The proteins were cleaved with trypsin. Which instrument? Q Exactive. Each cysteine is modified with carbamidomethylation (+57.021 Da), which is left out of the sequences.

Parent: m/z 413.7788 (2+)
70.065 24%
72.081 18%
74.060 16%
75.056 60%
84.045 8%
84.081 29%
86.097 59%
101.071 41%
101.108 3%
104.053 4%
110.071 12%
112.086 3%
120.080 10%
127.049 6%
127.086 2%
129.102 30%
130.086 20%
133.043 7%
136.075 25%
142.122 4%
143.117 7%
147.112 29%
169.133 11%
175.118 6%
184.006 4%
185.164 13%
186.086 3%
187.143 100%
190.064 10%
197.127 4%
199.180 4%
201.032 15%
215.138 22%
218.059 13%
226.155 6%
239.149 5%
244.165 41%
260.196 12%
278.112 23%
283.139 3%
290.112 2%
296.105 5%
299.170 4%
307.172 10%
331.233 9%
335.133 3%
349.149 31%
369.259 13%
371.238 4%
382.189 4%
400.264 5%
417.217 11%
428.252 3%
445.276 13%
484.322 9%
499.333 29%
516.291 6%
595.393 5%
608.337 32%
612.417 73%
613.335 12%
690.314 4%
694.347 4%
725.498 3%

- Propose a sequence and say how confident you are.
  TLLVRPK - 98%

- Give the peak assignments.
  Imm-P (70.065), Imm-V (72.081), a1 (74.060), Imm-K-NH3 (84.081), Imm-L/I (86.097), Imm-K (101.108), Imm-R-NH3 (112.086), y1-H2O (129.102), y1-NH3 (130.086), y1 (147.112), a2 (187.143), b2-H2O (197.127), b2 (215.138), y2-H2O (226.155), y2 (244.165), int(LVR) (369.259), y3 (400.264), y4 (499.333), y5-NH3 (595.393), y5 (612.417), y6 (725.498)